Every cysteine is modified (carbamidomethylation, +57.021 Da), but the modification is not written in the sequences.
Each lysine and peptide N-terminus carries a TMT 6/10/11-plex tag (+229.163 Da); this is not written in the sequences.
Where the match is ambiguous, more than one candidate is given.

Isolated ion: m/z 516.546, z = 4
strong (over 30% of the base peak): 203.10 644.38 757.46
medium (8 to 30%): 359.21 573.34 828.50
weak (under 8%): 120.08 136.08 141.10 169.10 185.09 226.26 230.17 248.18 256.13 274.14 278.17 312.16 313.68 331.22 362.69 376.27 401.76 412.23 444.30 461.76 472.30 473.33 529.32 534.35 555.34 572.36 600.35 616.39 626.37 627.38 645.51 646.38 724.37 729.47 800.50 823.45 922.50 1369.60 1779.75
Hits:
#1 HIDEVVYPPPVDPK: 90%
Elemental formula: C91[13C]8H153N19[15N]2O26
Monoisotopic mass: 2062.1505 Da
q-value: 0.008
Source protein: Fatty acyl-CoA reductase 1 (FAR1, Q8WVX9)
Residues: 162-175
Measured neutral mass: 2062.155 Da
Stretches of unproven order: H1-E4, Y7-D12
Assignments: 136.08 imm Y, 230.17 tag ion, 362.69 b4++, 376.27 y1, 412.23 b5++, 461.76 b6++, 473.33 y2, 724.37 b4, 823.45 b5

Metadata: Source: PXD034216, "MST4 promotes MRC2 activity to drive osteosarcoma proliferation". The sample originates from Homo sapiens. Sample conditions: strain: SaOS-2; material: osteosarcoma cells; tmt mix: MST4 overexpression and empty vector control, three replicates each. Protein cleavage by trypsin. These are HCD spectra acquired on Orbitrap Fusion.